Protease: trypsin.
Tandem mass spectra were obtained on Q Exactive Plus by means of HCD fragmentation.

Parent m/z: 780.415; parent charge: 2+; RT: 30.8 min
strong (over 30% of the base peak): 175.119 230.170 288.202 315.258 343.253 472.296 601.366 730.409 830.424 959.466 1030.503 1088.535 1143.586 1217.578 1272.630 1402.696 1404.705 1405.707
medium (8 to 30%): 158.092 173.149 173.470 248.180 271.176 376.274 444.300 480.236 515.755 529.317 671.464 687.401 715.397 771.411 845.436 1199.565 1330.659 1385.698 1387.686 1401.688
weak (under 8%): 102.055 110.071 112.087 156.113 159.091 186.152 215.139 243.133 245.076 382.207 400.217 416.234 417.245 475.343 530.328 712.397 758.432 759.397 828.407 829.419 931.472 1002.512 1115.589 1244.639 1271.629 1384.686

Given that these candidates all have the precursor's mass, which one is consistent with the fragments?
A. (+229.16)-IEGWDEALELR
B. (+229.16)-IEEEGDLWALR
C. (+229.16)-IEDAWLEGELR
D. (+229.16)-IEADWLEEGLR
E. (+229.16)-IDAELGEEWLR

A - (+229.16)-IEGWDEALELR. Matching b and y ions: 18 for A, 8 for B, 10 for C, 8 for D and 7 for E.

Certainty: very high, 99%
Peak annotations:
ion	m/z
y1	175.119
y2	288.202
y3	417.245
y4	530.328
y5	601.366
y6	730.409
y7	845.436
y9	1088.535
y10	1217.578
b1	343.253
b2	472.296
b3	529.317
b4	715.397
b5	830.424
b6	959.466
b7	1030.503
b8	1143.586
b9	1272.630
y1-NH3	158.092
y2-NH3	271.176
y3-NH3	400.217
y6-H2O	712.397
y7-NH3	828.407
y10-H2O	1199.565
a1	315.258
a2	444.300
a4	687.401
a6	931.472
a7	1002.512
a8	1115.589
a9	1244.639
parent-H2O^2	771.411
internal-LE-CO	215.139
internal-LE	243.133
internal-DE	245.076
imm(E)	102.055
imm(R-NH3)	112.087
imm(W)	159.091
whole tag	230.170